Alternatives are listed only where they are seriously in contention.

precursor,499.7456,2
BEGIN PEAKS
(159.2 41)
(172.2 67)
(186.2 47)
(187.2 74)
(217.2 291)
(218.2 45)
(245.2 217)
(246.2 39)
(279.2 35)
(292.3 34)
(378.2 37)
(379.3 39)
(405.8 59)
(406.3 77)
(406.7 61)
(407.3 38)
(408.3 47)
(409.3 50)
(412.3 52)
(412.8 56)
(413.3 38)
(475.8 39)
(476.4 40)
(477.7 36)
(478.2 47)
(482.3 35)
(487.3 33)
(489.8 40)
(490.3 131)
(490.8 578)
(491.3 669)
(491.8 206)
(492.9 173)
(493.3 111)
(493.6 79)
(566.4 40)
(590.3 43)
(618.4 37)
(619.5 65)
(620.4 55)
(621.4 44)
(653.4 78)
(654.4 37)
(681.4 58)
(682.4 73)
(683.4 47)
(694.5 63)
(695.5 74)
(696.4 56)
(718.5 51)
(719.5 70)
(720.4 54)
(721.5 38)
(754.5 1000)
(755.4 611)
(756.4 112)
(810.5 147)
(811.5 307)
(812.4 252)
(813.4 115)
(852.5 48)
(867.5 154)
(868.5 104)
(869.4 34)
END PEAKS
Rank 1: MLTDEYVK
Assignment confidence: 0.98
PTMs: none
Elemental formula: C44H71N9O15S
Theoretical neutral mass: 997.4790 Da
Error: -2.4 ppm
Bonds covered: 5 of 7
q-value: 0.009
Species: Bifidobacterium longum
Explained peaks:
* 217.2 = a2
* 245.2 = b2
* 409.3 = y3
* 490.8 = parent-H2O++
* 590.3 = b5
* 653.4 = y5
* 654.4 = y5 13C
* 754.5 = y6
* 755.4 = y6 13C
* 852.5 = b7
* 867.5 = y7
* 868.5 = y7 13C

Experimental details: The study covers Bifidobacterium longum subsp. infantis and Bifidobacterium longum subsp. infantis ATCC 15697 = JCM 1222 = DSM 20088. The protein sample was treated with trypsin for digestion. The instrument was Orbitrap Fusion. Fragment tolerance: 0.5 m/z.